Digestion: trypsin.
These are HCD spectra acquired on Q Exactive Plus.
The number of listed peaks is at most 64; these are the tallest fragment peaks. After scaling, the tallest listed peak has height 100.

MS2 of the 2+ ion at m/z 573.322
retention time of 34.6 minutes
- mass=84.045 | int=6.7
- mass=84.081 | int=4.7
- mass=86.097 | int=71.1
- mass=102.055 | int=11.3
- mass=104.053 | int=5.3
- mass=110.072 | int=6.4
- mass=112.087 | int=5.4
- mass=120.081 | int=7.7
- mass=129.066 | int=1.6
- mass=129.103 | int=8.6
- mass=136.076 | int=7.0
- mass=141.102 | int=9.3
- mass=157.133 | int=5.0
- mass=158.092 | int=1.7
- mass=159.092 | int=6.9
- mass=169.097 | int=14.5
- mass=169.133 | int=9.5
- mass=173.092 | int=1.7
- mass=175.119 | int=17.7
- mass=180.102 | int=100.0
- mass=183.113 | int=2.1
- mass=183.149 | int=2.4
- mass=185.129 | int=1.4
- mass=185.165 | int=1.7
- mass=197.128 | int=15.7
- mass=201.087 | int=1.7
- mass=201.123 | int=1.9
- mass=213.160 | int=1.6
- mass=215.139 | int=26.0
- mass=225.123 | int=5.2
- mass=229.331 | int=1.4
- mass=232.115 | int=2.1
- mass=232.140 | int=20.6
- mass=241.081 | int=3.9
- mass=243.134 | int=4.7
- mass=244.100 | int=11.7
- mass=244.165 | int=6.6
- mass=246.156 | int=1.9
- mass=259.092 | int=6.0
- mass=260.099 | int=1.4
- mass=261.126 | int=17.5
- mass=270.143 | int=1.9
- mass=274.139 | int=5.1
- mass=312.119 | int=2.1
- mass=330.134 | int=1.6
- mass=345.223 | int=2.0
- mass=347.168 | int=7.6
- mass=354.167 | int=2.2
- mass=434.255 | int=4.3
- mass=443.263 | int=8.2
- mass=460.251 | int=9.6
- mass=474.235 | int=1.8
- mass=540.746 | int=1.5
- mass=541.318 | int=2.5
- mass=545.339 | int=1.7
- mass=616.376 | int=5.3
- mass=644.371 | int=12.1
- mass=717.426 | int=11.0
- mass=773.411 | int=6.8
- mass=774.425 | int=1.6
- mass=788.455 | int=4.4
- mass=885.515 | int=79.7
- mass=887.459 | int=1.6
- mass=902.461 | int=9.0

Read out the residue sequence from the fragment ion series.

The uncharged mass of the precursor at m/z 573.322 (2+) is 1144.629 Da.

Start at 19.018 (water plus a proton) and follow the y series from the C-terminus:
y1 175.119: +156.101 = R
y2 246.156: +71.037 = A
y3 345.223: +99.067 = V
y5 545.339: +200.116 = a gap consistent with L/I + S, or T + V
y6 616.376: +71.037 = A
y7 717.426: +101.050 = T
y8 788.455: +71.029 = A
y9 885.515: +97.060 = P
The last y ion falls 260.12 short of MH+, which corresponds to a gap consistent with L/I + M(+15.99), or P + Y

Together the steps give <260.12>PATA<200.116>VAR, with each open stretch written as its mass.

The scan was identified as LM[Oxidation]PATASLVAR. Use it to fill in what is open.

260.12: LM[Oxidation], 260.119 by calculation
200.116: SL, 200.116 by calculation
The peptide's calculated mass is 1144.627 Da.

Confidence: high, 99%
Annotation:
ion	m/z
Imm-L/I	86.097
Imm-M	104.053
Imm-R-NH3	112.087
y1-NH3	158.092
y1	175.119
b2-CH4SO	197.128
y2	246.156
b2	261.126
int. PAT	270.143
y3	345.223
y9-H2O++	434.255
y9++	443.263
precursor-CH4SO++	541.318
y5	545.339
y6	616.376
y7	717.426
y8	788.455
y9	885.515